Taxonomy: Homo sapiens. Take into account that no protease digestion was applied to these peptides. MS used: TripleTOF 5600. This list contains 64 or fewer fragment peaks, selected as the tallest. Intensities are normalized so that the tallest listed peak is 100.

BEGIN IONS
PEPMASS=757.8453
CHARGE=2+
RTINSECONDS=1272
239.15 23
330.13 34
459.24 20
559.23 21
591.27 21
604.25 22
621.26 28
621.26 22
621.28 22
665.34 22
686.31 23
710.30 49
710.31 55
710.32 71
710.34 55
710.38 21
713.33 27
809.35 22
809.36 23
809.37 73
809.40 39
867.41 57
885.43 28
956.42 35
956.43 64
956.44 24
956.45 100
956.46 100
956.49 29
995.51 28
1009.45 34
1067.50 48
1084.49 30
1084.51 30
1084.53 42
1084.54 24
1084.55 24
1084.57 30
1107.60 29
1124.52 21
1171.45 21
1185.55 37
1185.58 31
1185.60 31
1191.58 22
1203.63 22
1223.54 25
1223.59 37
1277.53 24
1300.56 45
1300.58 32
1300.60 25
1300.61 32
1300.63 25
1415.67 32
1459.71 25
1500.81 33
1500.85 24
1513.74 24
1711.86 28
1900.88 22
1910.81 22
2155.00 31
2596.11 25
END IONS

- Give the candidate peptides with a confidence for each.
  #1 VDDTQFVRFDSDA - 99%

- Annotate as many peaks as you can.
  330.13 -> b3; 559.23 -> b5; 710.31 -> y6; 713.33 -> b12 2+; 809.37 -> y7; 956.45 -> y8; 1084.51 -> y9; 1185.55 -> y10; 1223.59 -> b10; 1300.58 -> y11